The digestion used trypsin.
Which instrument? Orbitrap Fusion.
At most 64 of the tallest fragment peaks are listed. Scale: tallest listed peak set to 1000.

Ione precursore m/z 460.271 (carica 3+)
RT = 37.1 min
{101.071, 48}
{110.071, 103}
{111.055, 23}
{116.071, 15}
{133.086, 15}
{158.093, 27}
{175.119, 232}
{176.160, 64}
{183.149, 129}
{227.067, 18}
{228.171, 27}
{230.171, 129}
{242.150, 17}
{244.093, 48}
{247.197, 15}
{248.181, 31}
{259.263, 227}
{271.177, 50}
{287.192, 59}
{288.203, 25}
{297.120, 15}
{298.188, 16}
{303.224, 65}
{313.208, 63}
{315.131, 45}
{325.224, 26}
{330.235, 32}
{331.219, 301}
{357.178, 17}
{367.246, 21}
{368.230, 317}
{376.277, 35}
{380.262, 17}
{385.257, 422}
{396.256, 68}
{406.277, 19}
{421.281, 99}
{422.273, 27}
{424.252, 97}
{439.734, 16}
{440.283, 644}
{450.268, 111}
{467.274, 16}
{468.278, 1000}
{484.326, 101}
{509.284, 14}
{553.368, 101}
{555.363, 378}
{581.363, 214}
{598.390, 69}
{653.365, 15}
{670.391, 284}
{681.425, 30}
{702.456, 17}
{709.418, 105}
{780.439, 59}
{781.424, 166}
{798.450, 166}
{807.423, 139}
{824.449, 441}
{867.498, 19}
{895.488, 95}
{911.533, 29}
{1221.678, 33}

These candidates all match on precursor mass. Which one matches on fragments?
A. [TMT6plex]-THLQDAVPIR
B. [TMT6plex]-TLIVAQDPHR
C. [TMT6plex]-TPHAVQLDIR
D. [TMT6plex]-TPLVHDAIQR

[TMT6plex]-THLQDAVPIR, candidate A. A count of matched b and y ions gives 14 for A, 2 for B, 3 for C and 2 for D.

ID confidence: very high, 99%
Peaks accounted for:
  175.119 y1
  288.203 y2
  385.257 y3
  484.326 y4
  555.363 y5
  670.391 y6
  798.450 y7
  911.533 y8
  331.219 b1
  468.278 b2
  581.363 b3
  709.418 b4
  824.449 b5
  895.488 b6
  158.093 y1-17
  271.177 y2-17
  367.246 y3-18
  368.230 y3-17
  653.365 y6-17
  780.439 y7-18
  781.424 y7-17
  450.268 b2-18
  807.423 b5-17
  439.734 b6-17^2
  303.224 a1
  440.283 a2
  553.368 a3
  681.425 a4
  242.150 LQ internal
  244.093 QD internal
  315.131 QDA internal
  357.178 LQD internal
  101.071 imm Q
  110.071 imm H
  230.171 intact tag